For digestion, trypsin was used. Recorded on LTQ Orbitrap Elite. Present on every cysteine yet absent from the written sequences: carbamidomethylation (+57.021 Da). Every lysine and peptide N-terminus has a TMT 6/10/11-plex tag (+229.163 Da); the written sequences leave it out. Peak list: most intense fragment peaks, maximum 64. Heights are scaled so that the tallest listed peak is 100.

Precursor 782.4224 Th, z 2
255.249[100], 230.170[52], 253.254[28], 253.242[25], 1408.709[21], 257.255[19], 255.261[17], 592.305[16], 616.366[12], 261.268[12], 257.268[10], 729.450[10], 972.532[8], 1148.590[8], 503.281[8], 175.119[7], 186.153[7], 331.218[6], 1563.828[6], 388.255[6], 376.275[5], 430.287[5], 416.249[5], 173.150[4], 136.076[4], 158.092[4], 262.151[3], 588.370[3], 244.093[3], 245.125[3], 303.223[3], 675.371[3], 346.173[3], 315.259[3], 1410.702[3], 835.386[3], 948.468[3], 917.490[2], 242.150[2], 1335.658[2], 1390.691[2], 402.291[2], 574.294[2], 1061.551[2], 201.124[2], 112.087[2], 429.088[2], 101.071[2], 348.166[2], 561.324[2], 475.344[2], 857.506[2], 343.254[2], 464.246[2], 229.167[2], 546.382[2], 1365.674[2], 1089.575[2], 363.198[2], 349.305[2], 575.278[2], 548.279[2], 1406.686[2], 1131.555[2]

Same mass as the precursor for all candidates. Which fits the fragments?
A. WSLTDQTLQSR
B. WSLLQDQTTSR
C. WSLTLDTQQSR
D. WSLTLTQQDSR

B

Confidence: very strong, 99%
Assigned peaks:
230.170	tag ion
592.305	y_5
616.366	b_3
729.450	b_4
972.532	b_6
1148.590	y_10
503.281	b_2
175.119	y_1
1563.828	parent
388.255	a_1
416.249	b_1
158.092	y_1-NH3
262.151	y_2
588.370	a_3
245.125	y_2-NH3
346.173	y_3-NH3
835.386	y_7
948.468	y_8
574.294	y_5-H2O
1061.551	y_9
112.087	imm. R-NH3
101.071	imm. Q
857.506	b_5
464.246	y_4
363.198	y_3
575.278	y_5-NH3
1131.555	y_10-NH3